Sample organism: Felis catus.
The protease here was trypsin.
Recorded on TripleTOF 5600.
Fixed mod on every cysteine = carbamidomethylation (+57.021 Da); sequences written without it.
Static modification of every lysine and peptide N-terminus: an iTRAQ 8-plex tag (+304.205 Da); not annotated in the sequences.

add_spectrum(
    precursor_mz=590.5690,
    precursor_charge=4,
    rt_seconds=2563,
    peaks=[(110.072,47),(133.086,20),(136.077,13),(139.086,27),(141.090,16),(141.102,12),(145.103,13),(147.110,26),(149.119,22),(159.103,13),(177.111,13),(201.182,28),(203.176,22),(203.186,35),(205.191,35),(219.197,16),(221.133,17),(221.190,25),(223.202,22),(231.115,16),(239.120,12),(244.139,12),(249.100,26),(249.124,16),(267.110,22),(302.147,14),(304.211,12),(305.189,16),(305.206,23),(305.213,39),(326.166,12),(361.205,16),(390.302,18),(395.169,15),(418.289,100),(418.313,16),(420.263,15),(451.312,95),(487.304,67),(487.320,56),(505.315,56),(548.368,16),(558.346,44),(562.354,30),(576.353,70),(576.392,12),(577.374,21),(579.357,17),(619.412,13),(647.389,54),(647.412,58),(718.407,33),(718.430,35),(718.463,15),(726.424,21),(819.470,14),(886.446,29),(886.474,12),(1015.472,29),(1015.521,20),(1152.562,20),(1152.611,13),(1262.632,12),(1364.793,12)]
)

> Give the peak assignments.
imm. H at 110.072, a_1+ at 390.302, b_1+ at 418.289, y_1+ at 451.312, b_2-H2O+ at 487.320, b_2+ at 505.315, a_3+ at 548.368, b_3-H2O+ at 558.346, y_2-NH3+ at 562.354, b_3+ at 576.353, y_2+ at 579.357, b_4+ at 647.412, b_5+ at 718.430, y_3+ at 726.424, b_6+ at 819.470, y_4+ at 886.474, y_5+ at 1015.521, y_6+ at 1152.562, y_7-H2O+ at 1262.632

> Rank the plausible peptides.
ISAAATFIQHECFQK [99%]

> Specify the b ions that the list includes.
b1, b2, b3, b4, b5 and b6.